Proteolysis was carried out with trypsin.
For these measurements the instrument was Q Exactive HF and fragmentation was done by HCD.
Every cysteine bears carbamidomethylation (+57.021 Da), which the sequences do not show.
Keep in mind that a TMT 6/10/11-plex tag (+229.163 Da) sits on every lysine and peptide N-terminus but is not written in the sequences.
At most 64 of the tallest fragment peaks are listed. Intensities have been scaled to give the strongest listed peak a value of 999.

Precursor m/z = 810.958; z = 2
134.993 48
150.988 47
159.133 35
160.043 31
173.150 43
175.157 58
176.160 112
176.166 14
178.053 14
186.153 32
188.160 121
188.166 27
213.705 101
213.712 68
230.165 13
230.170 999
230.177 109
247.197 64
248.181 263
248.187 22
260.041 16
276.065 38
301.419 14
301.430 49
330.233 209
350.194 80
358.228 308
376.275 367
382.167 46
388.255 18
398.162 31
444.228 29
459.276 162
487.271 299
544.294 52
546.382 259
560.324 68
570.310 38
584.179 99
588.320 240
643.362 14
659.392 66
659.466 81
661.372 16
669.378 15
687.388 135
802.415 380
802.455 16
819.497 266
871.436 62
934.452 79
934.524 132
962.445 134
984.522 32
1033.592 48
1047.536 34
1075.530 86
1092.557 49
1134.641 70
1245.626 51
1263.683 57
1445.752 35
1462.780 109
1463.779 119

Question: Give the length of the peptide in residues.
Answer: Number of residues: 9.

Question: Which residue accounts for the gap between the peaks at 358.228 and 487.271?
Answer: For a gap of 129.043, the match is glutamate (E), with residue mass 129.043.

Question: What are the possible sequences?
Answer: QETVECLRK, probability 0.90

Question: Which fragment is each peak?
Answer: {"376.275": "y1", "934.524": "y5", "1033.592": "y6", "1134.641": "y7", "1263.683": "y8", "358.228": "b1", "487.271": "b2", "588.320": "b3", "687.388": "b4", "1245.626": "b8", "570.310": "b3-H2O", "669.378": "b4-H2O", "330.233": "a1", "459.276": "a2", "560.324": "a3", "659.392": "a4", "802.455": "precursor-NH3++", "230.170": "whole tag"}

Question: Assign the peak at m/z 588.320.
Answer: m/z 588.320 is assigned as b3, that is, the first 3 residues (QET), charge 1+.

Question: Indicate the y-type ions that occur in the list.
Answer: y1, y5, y6, y7 and y8.

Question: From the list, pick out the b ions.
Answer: b1, b2, b3, b4 and b8.

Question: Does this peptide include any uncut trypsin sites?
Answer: No cut occurred after R8, so the count is 1.